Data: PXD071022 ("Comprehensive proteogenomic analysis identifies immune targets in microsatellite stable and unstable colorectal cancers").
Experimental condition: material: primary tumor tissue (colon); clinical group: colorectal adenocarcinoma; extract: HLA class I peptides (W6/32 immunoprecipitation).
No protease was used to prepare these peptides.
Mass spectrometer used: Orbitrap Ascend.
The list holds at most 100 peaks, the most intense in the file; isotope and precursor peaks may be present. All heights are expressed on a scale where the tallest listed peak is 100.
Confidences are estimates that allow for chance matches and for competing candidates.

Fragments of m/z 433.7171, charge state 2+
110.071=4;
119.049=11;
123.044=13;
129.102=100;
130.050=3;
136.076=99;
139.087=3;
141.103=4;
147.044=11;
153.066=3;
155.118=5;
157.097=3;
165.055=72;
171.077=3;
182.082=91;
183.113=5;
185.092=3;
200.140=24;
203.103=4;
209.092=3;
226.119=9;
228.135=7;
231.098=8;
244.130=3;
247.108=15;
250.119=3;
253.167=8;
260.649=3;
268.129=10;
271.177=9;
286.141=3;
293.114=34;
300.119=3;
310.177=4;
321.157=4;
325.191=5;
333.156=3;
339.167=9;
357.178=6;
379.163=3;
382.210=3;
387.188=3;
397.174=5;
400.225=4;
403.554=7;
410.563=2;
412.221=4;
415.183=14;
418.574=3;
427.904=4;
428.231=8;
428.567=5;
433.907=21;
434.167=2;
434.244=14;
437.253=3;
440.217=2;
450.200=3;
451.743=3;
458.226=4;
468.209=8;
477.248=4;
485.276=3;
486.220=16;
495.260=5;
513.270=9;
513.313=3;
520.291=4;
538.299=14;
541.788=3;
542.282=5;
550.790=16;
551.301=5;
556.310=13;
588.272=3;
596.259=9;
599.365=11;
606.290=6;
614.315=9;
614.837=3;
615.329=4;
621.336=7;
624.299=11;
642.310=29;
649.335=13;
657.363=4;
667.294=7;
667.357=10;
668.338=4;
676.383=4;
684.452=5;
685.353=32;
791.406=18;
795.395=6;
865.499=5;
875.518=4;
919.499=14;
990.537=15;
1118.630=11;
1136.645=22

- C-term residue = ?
  It is tyrosine (Y).

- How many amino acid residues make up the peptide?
  The peptide is 8 residues long.

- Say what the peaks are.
  y1 +Y	182.082
y5	596.259
y6 +A	667.294
y7 +K	795.395
b2 +AK	200.140
b3 +A	271.177
b5^2 +PS	228.135
b6 +T	556.310
b7 +E	685.353
y2-H2O	293.114
b2-NH3	183.113
b3-H2O	253.167
b5-H2O	437.253
b6-H2O	538.299
internal-PST-H2O	268.129
internal-PST	286.141
internal-APST	357.178
internal-PSTE	415.183
immonium Y	136.076

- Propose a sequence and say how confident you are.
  {"AKAPSTEY": "99%"}
Probably co-isolated: AKKRDIYDKY [z=3] - y2 310.177, y4 588.272, b5 599.365, b8 990.537, b9 1118.630